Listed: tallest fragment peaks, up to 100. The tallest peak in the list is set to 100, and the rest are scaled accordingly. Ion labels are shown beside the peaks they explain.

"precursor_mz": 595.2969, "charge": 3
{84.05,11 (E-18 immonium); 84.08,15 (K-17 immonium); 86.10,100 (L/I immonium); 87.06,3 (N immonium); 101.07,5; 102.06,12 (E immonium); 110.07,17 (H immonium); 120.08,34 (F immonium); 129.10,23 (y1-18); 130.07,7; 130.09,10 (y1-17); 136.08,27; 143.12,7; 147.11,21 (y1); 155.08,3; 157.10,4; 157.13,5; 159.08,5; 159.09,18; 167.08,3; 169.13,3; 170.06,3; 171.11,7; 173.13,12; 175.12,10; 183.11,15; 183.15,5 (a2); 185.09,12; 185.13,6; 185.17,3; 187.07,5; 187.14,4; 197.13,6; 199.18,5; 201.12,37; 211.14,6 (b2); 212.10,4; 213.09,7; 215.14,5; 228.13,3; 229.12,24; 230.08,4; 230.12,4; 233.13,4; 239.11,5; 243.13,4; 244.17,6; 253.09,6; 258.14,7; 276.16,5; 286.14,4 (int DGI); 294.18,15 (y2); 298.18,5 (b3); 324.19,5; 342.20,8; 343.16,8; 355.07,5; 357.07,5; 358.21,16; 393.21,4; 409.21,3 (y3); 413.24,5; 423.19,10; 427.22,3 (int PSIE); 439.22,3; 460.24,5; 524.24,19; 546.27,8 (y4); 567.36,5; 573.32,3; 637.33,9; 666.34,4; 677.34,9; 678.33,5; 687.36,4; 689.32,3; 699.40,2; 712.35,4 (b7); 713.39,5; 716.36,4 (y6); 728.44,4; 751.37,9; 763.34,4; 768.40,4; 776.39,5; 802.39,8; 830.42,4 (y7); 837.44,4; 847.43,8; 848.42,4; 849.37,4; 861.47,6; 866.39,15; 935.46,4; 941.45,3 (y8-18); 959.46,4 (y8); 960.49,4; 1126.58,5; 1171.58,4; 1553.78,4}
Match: IPSIEDGIENGIHDFK
Probability: 90%
Close rivals: n/a
Precursor mass error: -5.6 ppm
Share of listed intensity explained: 37%
Bonds covered: 10 of 15
Protein: Phospholipid-transporting ATPase (SMACR_06469, A0A8S8ZPF4)
Measured neutral mass: 1782.869 Da
Residues the ladder does not order: I1-P2, I4-G7, G11-I12

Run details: Sampled organism(s): Sordaria macrospora. Experimental condition: material: mycelium; medium: biomalt maize medium (BMM), liquid; time: 3 days growth; extract: anti-TagRFP-T pulldown, in-gel tryptic digest. The peptides result from digestion with trypsin. Spectrometer: Q Exactive HF. Processing: isotope clusters collapsed and converted to charge 1; other peaks left as measured.